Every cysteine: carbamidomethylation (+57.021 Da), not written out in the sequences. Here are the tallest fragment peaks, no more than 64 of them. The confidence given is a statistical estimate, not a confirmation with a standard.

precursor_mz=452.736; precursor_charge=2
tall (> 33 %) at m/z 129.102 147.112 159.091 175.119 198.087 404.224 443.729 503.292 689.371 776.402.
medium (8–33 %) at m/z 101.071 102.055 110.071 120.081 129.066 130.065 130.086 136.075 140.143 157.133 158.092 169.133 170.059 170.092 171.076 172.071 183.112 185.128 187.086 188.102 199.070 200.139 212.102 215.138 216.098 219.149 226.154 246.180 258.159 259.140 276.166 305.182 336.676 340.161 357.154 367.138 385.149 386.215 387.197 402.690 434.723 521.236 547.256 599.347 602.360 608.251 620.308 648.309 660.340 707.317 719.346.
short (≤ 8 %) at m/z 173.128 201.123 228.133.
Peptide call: QSWVQTR - 0.99
Modifications: none
Calculated mass: 903.4563 Da
Matched intensity: 53%
Backbone bonds with an ion: 6 of 6
Protein match: Uncharacterized protein LOC116292758 (LOC116292758, A0A6P8HTF7)
Protein positions: 151-157
Neutral mass: 903.457 Da
Peak identities:
101.071  a1
158.092  y1-NH3
159.091  imm W
175.119  y1
188.102  a2
198.087  b2-H2O
199.070  b2-NH3
200.139  int. VQ-CO
216.098  b2
228.133  int. VQ
259.140  y2-NH3
276.166  y2
336.676  y5-NH3++
385.149  b3-NH3
386.215  y3-H2O
387.197  y3-NH3
404.224  y3
443.729  precursor-H2O++
503.292  y4
689.371  y5
776.402  y6

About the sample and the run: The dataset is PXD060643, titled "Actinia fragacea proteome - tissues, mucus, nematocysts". The material is from Actinia fragacea. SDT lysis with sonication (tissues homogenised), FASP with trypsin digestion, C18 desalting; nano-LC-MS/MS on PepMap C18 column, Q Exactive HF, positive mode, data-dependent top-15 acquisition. Recorded for this sample: material: nematocysts; extract: SDT buffer protein extract, trypsin digest. Protein digestion was performed with trypsin. Instrument: Q Exactive HF.